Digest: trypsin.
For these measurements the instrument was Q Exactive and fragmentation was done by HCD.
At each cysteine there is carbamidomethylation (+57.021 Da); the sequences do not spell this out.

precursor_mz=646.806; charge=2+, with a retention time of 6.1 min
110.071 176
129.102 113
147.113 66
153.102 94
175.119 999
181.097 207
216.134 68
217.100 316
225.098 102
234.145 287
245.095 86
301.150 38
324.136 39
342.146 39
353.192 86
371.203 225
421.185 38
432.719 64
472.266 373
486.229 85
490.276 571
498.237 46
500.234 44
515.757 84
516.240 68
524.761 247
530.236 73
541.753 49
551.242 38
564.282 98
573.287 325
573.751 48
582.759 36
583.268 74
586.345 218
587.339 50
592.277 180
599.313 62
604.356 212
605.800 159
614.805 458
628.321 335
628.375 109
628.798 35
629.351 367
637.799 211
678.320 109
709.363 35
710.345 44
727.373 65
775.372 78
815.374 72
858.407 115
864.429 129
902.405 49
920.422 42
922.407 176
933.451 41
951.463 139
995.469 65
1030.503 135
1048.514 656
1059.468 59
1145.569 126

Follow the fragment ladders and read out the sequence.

For the precursor at m/z 646.806 in charge state 2+, the neutral mass is 1291.597 Da.

y ions, from the C-terminus, starting at water plus a proton (19.018):
y1 147.113: +128.095 = K
y2 234.145: +87.032 = S
y3 371.203: +137.058 = H
y4 486.229: +115.026 = D
y5 599.313: +113.084 = L/I
y6 727.373: +128.060 = Q
y7 864.429: +137.056 = H
y8 951.463: +87.034 = S
y9 1048.514: +97.051 = P
y10 1145.569: +97.055 = P
The last y ion falls 147.04 short of MH+, which corresponds to M(+15.99)

Beginning at a proton (1.007), read the b ions from the N-terminus:
b2 245.095: +244.088 = a gap consistent with D + E, or M(+15.99) + P
b3 342.146: +97.051 = P
b(n) 922.407: +580.261 = a stretch of undetermined residues
b(n) 1059.468: +137.061 = H
From: last b ion; to: whole peptide (MH+ - H2O); difference: 215.13 = a gap consistent with K + S

The assignment is M[+15.9949]PPSHQLDHSK, and calculation gives its mass as 1291.598 Da. The masses do not tell L from I, so that choice is not read from the ladders.

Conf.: high, 99%
Marked peaks:
imm(H) 110.071
y1-H2O 129.102
y1 147.113
b2-CH4SO 181.097
y2-H2O 216.134
a2 217.100
int(SH) 225.098
y2 234.145
b2 245.095
b3-H2O 324.136
b3 342.146
y3-H2O 353.192
y3 371.203
y7²⁺ 432.719
y4 486.229
y9-H2O²⁺ 515.757
y9²⁺ 524.761
b9²⁺ 530.236
y10-H2O²⁺ 564.282
y10²⁺ 573.287
b10²⁺ 573.751
y5 599.313
prec-CH4SO²⁺ 614.805
prec-H2O²⁺ 637.799
int(PSHQLD) 678.320
y6-H2O 709.363
y6-NH3 710.345
y6 727.373
b8-CH4SO 858.407
y7 864.429
b8 922.407
y8-H2O 933.451
y8 951.463
b9-CH4SO 995.469
y9-H2O 1030.503
y9 1048.514
b9 1059.468
y10 1145.569